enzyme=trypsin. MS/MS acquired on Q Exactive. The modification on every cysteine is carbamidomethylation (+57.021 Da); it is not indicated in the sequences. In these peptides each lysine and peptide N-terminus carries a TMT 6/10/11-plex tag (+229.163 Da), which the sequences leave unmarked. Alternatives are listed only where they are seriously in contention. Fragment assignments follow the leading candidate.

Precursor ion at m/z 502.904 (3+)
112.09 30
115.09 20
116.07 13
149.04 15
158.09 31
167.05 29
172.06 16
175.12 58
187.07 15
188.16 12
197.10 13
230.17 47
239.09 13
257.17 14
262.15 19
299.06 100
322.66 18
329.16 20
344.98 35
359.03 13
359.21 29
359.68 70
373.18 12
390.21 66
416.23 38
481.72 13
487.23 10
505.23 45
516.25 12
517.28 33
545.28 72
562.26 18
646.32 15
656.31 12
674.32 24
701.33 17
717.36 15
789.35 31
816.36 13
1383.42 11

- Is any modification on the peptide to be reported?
  None to report.

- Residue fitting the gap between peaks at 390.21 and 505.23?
  The spacing comes out at 115.02. That corresponds to aspartate (D), residue mass 115.03.

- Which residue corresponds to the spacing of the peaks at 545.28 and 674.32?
  The peaks are 129.04 apart, matching glutamate (E) with residue mass 129.04.

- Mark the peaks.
  112.09 → Imm-R-17
158.09 → y1-17
175.12 → y1
187.07 → int(GE)
230.17 → cleaved tag
262.15 → y2
322.66 → y5-17^2+
329.16 → int(DGR)
359.21 → b1
359.68 → y6^2+
373.18 → y3-17
390.21 → y3
416.23 → b2
481.72 → y8^2+
487.23 → y4-18
505.23 → y4
517.28 → a3
545.28 → b3
646.32 → a4
656.31 → b4-18
674.32 → b4
701.33 → y6-17
789.35 → b5
816.36 → y7-17

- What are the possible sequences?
  #1 EGEEDGRDQSR: 0.99

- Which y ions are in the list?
  y1, y2, y3, y4, y6 and y8.

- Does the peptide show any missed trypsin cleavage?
  Total missed: 1 (after R7).

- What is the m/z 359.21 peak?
  For m/z 359.21, the assignment is b1: the first residue (E), charge 1+.

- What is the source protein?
  Metastasis-associated protein MTA1 (MTA1, Q13330), residues 183 to 193.